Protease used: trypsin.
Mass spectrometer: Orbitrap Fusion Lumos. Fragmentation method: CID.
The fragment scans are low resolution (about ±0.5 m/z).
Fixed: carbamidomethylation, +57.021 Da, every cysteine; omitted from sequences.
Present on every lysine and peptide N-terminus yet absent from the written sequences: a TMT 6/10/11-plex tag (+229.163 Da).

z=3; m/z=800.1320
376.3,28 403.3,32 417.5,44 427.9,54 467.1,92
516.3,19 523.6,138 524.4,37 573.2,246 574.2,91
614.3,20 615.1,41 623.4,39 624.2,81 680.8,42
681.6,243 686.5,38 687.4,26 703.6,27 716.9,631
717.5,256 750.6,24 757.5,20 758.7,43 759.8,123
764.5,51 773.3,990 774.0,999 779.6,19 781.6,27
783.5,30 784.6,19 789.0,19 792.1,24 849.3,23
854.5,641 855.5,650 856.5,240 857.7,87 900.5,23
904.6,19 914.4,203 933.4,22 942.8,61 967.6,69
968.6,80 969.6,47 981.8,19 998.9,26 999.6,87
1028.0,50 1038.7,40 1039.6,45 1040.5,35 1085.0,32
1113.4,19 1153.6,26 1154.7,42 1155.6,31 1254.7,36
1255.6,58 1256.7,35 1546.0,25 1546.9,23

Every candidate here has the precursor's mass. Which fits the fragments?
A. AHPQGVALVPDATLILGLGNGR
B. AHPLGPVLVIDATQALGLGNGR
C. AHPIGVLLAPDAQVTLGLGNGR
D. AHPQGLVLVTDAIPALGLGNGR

The answer is D, AHPQGLVLVTDAIPALGLGNGR.

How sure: almost certain
Annotated peaks: y4 403.3 | b6²⁺ 417.5 | y9²⁺ 427.9 | b7²⁺ 467.1 | y5 516.3 | b8²⁺ 523.6 | y6 or b9²⁺ 573.2 | b10²⁺ 623.4 | y7 686.5 | b12²⁺ 716.9 | y8 757.5 | b13²⁺ 773.3 | y16²⁺ 783.5 | y9 854.5 | b7-H2O 914.4 | y10 967.6 | b18²⁺ 998.9 | y11 1038.7 | y12 1153.6 | y13 1254.7